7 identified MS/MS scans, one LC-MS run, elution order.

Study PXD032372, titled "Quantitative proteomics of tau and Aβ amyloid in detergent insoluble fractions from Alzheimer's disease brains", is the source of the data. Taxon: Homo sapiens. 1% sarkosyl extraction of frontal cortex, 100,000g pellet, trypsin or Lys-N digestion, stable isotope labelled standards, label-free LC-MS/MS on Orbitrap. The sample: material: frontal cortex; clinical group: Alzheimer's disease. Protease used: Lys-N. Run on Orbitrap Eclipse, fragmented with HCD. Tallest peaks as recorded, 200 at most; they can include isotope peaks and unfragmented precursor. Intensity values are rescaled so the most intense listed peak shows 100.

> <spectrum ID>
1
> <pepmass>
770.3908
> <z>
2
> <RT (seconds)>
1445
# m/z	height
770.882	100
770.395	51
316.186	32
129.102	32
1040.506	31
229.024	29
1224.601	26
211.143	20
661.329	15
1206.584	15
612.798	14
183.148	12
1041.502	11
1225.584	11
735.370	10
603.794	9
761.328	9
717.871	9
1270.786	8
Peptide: KKPGNNEGSGAPSPLS [fairly confident, 90%]
Share of listed intensity explained: 55%
Organism: Homo sapiens
Peak annotations: 183.148 (internal PL-CO); 211.143 (internal PL); 316.186 (y3); 603.794 (b13-H2O(2+)); 612.798 (b13(2+)); 661.329 (b14(2+)); 717.871 (b15(2+)); 770.395 (prec(2+)); 1040.506 (b11); 1041.502 (b11 13C); 1206.584 (b13-H2O); 1224.601 (b13)

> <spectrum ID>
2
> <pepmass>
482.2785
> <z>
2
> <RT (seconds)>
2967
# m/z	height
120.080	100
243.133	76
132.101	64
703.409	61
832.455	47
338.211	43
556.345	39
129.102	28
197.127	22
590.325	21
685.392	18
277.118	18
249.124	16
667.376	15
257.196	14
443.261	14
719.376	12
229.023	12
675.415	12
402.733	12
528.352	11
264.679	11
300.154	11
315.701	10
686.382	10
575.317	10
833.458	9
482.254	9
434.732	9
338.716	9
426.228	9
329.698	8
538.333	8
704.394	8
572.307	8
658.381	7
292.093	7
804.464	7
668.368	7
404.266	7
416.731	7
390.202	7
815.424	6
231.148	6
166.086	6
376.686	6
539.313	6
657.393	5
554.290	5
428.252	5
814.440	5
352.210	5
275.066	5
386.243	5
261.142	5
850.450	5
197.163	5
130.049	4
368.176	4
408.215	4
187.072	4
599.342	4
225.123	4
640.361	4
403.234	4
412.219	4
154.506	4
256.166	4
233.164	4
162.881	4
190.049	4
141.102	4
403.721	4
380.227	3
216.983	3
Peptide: KKGEIFEL [confident, 99%]
Share of listed intensity explained: 61%
Peak annotations: 120.080 (F immonium); 132.101 (y1); 187.072 (internal GE); 243.133 (y2-H2O); 249.124 (internal FE-CO); 257.196 (b2); 261.142 (y2); 277.118 (internal FE); 300.154 (internal GEI); 352.210 (b6(2+)); 390.202 (y3-H2O); 408.215 (y3); 416.731 (b7(2+)); 426.228 (b4-NH3); 428.252 (internal KGEI); 443.261 (b4); 528.352 (a5); 538.333 (b5-H2O); 539.313 (b5-NH3); 556.345 (b5); 675.415 (a6); 685.392 (b6-H2O); 686.382 (b6-NH3); 703.409 (b6); 804.464 (a7); 814.440 (b7-H2O); 815.424 (b7-NH3); 832.455 (b7); 833.458 (b7 13C)

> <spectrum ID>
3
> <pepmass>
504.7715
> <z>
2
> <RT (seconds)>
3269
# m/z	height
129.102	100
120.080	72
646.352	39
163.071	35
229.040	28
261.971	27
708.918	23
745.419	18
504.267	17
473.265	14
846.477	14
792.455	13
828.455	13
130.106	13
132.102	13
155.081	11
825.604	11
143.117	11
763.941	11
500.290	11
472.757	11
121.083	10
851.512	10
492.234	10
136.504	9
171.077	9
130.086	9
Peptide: KGVVFDVTSG [fairly confident, 90%]
Share of listed intensity explained: 36%
Organism: Homo sapiens
Peak annotations: 120.080 (F immonium); 121.083 (F immonium 13C); 163.071 (y2); 646.352 (b6); 745.419 (b7); 828.455 (b8-H2O); 846.477 (b8)

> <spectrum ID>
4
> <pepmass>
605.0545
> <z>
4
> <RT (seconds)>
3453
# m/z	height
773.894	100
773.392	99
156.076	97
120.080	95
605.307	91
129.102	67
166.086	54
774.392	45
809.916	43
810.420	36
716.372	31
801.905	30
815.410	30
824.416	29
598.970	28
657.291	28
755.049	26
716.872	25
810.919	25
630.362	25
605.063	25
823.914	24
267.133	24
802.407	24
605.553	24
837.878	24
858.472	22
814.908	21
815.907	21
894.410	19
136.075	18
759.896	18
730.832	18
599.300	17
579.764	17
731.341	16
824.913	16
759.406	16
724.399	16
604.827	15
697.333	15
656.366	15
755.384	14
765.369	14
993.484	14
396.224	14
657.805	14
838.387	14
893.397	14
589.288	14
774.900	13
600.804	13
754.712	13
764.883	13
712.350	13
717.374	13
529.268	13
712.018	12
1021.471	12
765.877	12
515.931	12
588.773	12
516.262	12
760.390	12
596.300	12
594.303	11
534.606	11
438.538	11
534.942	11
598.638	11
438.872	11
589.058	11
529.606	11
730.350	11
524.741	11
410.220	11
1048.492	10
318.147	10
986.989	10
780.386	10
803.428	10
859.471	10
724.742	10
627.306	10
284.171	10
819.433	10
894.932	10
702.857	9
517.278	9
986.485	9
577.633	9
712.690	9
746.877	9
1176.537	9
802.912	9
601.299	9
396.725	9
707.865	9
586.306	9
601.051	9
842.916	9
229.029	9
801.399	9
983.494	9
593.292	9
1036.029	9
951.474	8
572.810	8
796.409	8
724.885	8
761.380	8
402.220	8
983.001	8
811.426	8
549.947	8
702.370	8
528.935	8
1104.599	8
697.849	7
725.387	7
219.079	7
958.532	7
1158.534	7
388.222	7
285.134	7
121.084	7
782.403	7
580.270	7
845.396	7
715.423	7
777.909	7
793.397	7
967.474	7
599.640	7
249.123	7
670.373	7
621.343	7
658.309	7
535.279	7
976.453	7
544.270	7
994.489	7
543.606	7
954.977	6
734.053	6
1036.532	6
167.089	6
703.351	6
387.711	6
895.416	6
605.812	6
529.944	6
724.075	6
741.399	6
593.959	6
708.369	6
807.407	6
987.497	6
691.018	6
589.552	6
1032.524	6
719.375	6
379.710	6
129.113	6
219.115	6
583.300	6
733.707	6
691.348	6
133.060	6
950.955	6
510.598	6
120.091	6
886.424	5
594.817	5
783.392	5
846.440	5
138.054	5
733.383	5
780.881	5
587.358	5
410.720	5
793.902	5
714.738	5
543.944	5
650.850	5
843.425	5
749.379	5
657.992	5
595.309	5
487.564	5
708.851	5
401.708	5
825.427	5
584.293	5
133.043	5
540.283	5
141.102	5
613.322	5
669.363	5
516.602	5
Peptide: KAM[Oxidation]VALIDVFHQYSGREGDKH [confident, 99%]
Share of listed intensity explained: 29%
Organism: Homo sapiens
Peak annotations: 120.080 (F immonium); 121.084 (F immonium 13C); 129.113 (R immonium); 136.075 (Y immonium); 156.076 (y1); 284.171 (y2); 318.147 (internal AM[Oxidation]V); 438.538 (y11(3+)); 438.872 (y11(3+) 13C); 487.564 (y12(3+)); 517.278 (b5); 524.741 (y9(2+)); 579.764 (y10-H2O(2+)); 580.270 (y10-H2O(2+) 13C); 588.773 (y10(2+)); 589.058 (prec-CH4SO(4+)); 600.804 (prec-NH3(4+)); 601.051 (prec-NH3(4+) 13C); 601.299 (prec-NH3(4+) 13C2); 621.343 (b11(2+)); 630.362 (b6); 657.291 (y11(2+)); 657.992 (y17(3+)); 691.018 (y18(3+)); 691.348 (y18(3+) 13C); 712.018 (b19(3+)); 712.350 (b19(3+) 13C); 712.690 (b19(3+) 13C2); 730.832 (y12(2+)); 754.712 (b20(3+)); 755.049 (b20(3+) 13C); 755.384 (b20(3+) 13C2); 780.386 (y13(2+)); 780.881 (y13(2+) 13C); 801.399 (b14-H2O(2+)); 801.905 (b14-NH3(2+)); 802.407 (b14-NH3(2+) 13C); 802.912 (b14-NH3(2+) 13C2); 837.878 (y14(2+)); 858.472 (b8); 859.471 (b8 13C); 894.410 (y15(2+)); 950.955 (y16(2+)); 986.485 (y17(2+)); 986.989 (y17(2+) 13C); 987.497 (y17(2+) 13C2); 1036.029 (y18(2+)); 1036.532 (y18(2+) 13C); 1048.492 (y9); 1104.599 (b10); 1158.534 (y10-H2O); 1176.537 (y10)

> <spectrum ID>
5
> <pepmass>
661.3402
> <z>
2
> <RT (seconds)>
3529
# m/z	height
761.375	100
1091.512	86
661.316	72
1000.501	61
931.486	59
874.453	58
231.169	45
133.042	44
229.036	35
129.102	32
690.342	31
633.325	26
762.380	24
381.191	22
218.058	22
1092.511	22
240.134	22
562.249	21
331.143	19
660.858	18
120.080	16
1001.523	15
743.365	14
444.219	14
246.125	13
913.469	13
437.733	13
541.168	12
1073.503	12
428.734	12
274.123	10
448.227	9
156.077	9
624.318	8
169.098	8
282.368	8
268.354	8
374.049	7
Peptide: KSTSGGTAALGC[Carbamidomethyl]LV [fairly confident, 90%]
Share of listed intensity explained: 61%
Peak annotations: 133.042 (C(cam) immonium); 218.058 (internal GC[Carbamidomethyl]); 231.169 (y2); 246.125 (internal C[Carbamidomethyl]L-CO); 274.123 (internal C[Carbamidomethyl]L); 331.143 (internal LGC[Carbamidomethyl]); 381.191 (b9(2+)); 428.734 (b10-H2O(2+)); 437.733 (b10(2+)); 448.227 (y4); 690.342 (b8); 743.365 (b9-H2O); 761.375 (b9); 762.380 (b9 13C); 874.453 (b10); 913.469 (b11-H2O); 931.486 (b11); 1073.503 (b12-H2O); 1091.512 (b12); 1092.511 (b12 13C)

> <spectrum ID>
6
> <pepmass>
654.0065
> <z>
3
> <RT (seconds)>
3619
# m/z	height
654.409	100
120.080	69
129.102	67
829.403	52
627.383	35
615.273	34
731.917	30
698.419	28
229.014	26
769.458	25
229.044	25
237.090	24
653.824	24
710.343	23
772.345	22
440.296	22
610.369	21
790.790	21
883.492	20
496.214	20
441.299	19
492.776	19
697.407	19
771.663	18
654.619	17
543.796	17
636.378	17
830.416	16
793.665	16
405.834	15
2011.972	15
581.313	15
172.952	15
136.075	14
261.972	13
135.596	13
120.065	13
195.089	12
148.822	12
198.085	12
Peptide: KVQASLAANTFTITGHAET [fairly confident, 90%]
Share of listed intensity explained: 35%
Organism: Homo sapiens
Peak annotations: 120.065 (y1); 120.080 (F immonium); 195.089 (internal GH); 492.776 (b10(2+)); 496.214 (y5-H2O); 615.273 (y6); 627.383 (b6); 698.419 (b7); 710.343 (y7-H2O); 769.458 (b8); 829.403 (y8); 883.492 (b9)

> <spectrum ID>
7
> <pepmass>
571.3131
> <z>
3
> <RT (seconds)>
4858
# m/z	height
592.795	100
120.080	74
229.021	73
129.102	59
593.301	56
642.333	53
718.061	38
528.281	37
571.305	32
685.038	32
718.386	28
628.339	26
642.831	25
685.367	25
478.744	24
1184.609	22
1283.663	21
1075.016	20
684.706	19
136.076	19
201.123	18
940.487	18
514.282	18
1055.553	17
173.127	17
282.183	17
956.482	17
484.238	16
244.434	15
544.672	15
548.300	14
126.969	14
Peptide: KPKPGDGEFVEVISLP [fairly confident, 90%]
Share of listed intensity explained: 49%
Organism: Homo sapiens
Peak annotations: 120.080 (F immonium); 173.127 (internal IS-CO); 201.123 (internal IS); 478.744 (b9(2+)); 528.281 (b10(2+)); 592.795 (b11(2+)); 593.301 (b11(2+) 13C); 642.333 (b12(2+)); 642.831 (b12(2+) 13C); 956.482 (b9); 1055.553 (b10); 1184.609 (b11); 1283.663 (b12)